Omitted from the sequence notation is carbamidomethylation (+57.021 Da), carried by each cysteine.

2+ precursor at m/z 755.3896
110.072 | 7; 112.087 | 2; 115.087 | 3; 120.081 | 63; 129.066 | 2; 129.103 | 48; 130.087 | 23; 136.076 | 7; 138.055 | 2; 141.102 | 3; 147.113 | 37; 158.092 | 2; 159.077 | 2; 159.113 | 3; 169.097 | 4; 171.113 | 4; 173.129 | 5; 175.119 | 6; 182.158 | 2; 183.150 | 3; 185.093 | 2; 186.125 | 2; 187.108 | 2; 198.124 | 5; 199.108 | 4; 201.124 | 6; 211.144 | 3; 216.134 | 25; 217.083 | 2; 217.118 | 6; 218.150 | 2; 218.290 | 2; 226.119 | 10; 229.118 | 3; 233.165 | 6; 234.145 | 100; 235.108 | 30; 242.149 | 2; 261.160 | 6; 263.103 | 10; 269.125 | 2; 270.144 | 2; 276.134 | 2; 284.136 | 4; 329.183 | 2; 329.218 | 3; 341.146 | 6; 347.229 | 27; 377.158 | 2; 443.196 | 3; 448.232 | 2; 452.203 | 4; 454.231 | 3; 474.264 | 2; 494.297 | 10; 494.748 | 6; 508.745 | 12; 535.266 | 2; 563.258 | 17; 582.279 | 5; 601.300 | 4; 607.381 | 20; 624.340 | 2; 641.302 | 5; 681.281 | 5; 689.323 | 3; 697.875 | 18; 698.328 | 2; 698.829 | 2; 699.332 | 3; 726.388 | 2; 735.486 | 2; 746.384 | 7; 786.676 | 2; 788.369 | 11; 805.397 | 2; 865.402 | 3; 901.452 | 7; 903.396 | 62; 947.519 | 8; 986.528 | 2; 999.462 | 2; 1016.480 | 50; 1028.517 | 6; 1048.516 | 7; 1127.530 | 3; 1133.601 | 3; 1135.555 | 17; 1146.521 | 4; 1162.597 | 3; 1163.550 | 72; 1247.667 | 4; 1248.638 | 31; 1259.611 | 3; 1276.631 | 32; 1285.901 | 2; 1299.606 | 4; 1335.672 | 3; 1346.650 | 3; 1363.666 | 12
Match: DFSGRPQDLFISK
Estimated confidence: confident, 99%
Chemical formula: C68H104N18O21; Share of listed intensity explained: 84%; Backbone bonds with an ion: 9 of 12; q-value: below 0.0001; Taxon: Dicentrarchus labrax
Ion assignments: y2 234.145, b10 1163.550, imm(F) 120.081, b8 903.396, b9 1016.480, y1-H2O 129.103, y1 147.113, b11 1276.631, a11 1248.638, a2 235.108, y3 347.229, y2-H2O 216.134, y1-NH3 130.087, y5 607.381, y12(2+) 697.875, a10 1135.555, b5 563.258, b9(2+) 508.745, b12 1363.666, b7 788.369, int PQ 226.119, b2 263.103, y4 494.297, y8 947.519, parent-H2O(2+) 746.384, int LF 261.160, int LF-CO 233.165, y2-NH3 217.118, int IS 201.124, int PQD 341.146, b10(2+) 582.279, int PQ-CO 198.124, int IS-CO 173.129, y11 1247.667, b8(2+) 452.203, int PQDLF 601.300, b10-NH3 1146.521, int PQDL 454.231, y3-H2O 329.218, int DL 229.118, b12-NH3 1346.650, a12 1335.672, b8-H2O(2+) 443.196, b11-NH3 1259.611, imm(R-NH3) 112.087, b9-NH3 999.462, a5 535.266, int FSGR 448.232, y8(2+) 474.264, y11(2+) 624.340

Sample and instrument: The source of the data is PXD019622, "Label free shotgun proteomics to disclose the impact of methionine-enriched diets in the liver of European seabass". Organism: Dicentrarchus labrax. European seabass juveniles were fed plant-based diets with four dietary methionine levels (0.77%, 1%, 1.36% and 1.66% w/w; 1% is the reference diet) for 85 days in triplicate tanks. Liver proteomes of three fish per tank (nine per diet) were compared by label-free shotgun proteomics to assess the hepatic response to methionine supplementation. Digest: trypsin. The mass spectrometer used for acquisition was Q Exactive.